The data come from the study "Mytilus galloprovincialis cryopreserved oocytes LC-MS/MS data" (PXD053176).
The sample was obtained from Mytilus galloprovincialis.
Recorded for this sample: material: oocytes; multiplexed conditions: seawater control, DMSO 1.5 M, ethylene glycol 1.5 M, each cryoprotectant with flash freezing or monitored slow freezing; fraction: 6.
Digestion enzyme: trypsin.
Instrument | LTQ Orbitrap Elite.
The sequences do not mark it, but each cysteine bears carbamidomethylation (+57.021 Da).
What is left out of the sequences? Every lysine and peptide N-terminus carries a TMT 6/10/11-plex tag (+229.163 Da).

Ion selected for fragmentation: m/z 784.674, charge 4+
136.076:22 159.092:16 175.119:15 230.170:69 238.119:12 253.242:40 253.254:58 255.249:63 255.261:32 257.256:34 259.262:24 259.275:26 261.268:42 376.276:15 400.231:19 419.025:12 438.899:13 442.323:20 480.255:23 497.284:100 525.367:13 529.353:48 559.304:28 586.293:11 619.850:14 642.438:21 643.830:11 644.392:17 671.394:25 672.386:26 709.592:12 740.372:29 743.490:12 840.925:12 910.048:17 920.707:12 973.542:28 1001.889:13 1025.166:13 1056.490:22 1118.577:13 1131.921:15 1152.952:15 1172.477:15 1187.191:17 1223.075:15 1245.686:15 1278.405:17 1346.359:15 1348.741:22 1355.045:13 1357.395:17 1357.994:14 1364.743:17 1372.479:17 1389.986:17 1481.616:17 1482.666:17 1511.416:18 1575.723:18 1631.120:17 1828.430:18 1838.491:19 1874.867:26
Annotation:
- 136.076: immonium Y
- 175.119: y1
- 230.170: tag ion
- 400.231: y4
- 442.323: b2
- 480.255: y5-NH3
- 497.284: y5
- 529.353: b3
- 642.438: b4
- 740.372: y7
- 743.490: b5
- 973.542: b7
- 1056.490: y10
Peptide matches:
#1 VISLTDDTSKVSLVYGQMNEPPGAR - high, 90%
Calculated mass: 3134.6687 Da | Intensity explained: 30% | Measured neutral mass: 3134.667 Da